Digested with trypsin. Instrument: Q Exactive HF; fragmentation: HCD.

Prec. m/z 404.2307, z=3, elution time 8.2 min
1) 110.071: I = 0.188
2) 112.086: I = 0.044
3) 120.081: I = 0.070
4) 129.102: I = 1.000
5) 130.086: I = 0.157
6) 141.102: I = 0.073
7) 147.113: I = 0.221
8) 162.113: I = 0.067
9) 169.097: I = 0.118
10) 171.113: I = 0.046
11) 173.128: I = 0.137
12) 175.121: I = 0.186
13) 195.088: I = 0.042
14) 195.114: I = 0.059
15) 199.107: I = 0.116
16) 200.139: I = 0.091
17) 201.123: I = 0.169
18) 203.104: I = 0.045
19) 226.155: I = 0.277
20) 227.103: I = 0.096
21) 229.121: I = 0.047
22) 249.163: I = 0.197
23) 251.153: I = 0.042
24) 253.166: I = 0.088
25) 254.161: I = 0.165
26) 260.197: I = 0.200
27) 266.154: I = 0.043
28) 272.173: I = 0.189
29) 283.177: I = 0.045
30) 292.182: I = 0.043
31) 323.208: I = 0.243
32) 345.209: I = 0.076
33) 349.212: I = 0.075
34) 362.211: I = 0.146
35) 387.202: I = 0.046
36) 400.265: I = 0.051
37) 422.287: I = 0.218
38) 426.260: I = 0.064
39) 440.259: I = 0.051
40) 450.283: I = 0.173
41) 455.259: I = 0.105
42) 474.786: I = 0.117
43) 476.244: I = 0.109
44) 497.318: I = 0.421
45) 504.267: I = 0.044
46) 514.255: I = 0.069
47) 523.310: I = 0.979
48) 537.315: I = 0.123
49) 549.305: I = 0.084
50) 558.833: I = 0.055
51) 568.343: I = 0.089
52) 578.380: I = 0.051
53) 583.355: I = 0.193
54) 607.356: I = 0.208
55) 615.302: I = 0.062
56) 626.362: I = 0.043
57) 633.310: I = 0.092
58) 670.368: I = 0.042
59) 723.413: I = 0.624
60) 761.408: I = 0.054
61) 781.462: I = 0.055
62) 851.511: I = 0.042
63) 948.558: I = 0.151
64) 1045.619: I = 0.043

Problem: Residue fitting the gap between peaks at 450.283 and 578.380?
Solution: It works out to 128.097, which fits lysine (K) (residue mass 128.095).

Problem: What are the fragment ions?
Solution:
y1	147.113
y2	260.197
y4	504.267
y5	633.310
y6	761.408
b2	254.161
b4	450.283
b5	578.380
b8^2+	476.244
y1-H2O	129.102
y1-NH3	130.086
y5-H2O	615.302
b6-H2O^2+	345.209
a4	422.287
Imm-R-NH3	112.086

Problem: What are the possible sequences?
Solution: RPPVKEEDLK
Confidence: 99%

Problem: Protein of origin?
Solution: Musculoskeletal embryonic nuclear protein 1 (MUSTN1, Q32KU9), residues 15 to 24.

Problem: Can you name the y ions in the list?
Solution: y1, y2, y4, y5 and y6.

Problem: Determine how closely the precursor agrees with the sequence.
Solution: theoretical_mz=404.2312; error=-1.2 ppm.

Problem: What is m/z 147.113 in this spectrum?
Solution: That's y1 at m/z 147.113, in other words the last residue (K), charge 1+.